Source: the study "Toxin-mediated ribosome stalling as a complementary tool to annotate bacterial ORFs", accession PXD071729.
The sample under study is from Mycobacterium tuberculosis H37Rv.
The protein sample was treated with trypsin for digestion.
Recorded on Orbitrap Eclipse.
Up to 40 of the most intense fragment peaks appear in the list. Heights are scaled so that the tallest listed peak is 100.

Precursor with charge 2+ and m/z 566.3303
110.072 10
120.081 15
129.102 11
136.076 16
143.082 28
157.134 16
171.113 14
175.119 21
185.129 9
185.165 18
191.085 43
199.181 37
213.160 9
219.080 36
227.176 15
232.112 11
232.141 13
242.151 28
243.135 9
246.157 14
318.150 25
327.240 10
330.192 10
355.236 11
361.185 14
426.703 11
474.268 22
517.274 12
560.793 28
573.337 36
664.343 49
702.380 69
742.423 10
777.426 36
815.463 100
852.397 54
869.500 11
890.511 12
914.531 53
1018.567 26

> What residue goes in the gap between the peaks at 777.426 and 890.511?
The match is leucine or isoleucine (L/I): gap 113.085, residue mass 113.084.

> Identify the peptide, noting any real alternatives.
IGALLFEVNR - 0.99

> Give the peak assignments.
664.34 = y5+; 777.43 = y6+; 242.15 = b3+; 1018.57 = y9+; 175.12 = y1+; 120.08 = F immonium; 171.11 = b2+; 890.51 = y7+; 517.27 = y4+; 355.24 = b4+; 327.24 = a4+
Apparently also in the isolation window: SMVLEVLEGR/2 at m/z 566.81, with 219.08 = b2+; 232.14 = y2+; 318.15 = b3+; 361.19 = y3+; 474.27 = y4+; 573.34 = y5+; 702.38 = y6+; 815.46 = y7+; 914.53 = y8+